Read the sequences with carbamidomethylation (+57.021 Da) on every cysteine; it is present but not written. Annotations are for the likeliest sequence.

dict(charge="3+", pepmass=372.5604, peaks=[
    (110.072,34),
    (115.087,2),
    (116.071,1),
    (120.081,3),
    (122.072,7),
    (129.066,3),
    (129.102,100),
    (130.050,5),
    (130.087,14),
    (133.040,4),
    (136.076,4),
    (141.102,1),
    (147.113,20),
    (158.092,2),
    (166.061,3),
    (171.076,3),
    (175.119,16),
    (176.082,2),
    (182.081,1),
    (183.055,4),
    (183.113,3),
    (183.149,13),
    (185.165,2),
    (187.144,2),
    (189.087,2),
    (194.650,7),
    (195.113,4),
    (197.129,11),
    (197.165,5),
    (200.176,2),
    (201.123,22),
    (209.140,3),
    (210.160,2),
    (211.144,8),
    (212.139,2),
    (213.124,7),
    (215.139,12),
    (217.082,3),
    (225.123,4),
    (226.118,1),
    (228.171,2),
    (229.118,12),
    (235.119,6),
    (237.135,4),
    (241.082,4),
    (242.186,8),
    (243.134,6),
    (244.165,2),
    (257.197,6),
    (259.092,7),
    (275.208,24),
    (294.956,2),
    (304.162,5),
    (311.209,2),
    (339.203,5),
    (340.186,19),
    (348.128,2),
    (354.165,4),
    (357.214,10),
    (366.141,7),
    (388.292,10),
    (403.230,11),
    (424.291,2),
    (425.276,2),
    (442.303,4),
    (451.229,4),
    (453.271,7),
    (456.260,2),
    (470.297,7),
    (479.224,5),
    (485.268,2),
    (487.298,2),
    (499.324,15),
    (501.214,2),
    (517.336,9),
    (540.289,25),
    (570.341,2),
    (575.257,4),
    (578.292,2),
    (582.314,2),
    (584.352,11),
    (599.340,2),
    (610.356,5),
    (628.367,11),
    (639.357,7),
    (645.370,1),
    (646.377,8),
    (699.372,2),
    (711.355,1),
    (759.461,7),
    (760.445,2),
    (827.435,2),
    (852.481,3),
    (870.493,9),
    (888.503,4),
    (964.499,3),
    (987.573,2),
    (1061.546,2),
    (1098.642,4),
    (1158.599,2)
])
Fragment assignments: y1 +K = 147.113, y2 +K = 275.208, y3 +I = 388.292, y3²⁺ = 194.650, y4 +E = 517.336, y5 +E = 646.377, y6 +L = 759.461, y7 +E = 888.503, y8 +V = 987.573, b2 +KV = 228.171, b3 +E = 357.214, b4 +L = 470.297, b5 +E = 599.340, y1-H2O = 129.102, y1-NH3 = 130.087, y2-H2O = 257.197, y4-H2O = 499.324, y5-H2O = 628.367, y7-H2O = 870.493, b2-H2O = 210.160, b2-NH3 = 211.144, b3-H2O = 339.203, b3-NH3 = 340.186, b4-NH3 = 453.271, b5-NH3 = 582.314, b6-NH3 = 711.355, a2 = 200.176, a4 = 442.303
Ranking: {"KVELEEIKK": "99%"}
Molecular formula: C50H90N12O16 | Theoretical neutral mass: 1114.6598 Da | Precursor mass error: -0.4 ppm

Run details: Species listed for the study: Spodoptera frugiperda and Trichoplusia ni. Conditions of this sample: strain: Sf21; material: cells; extract: tryptic peptides, high pH reversed-phase prefractionated; method: MaxQuant Andromeda peak list, HCD FTMS. The digesting enzyme was trypsin. Fragment m/z values are singly charged equivalents where a charge could be assigned, and as recorded otherwise.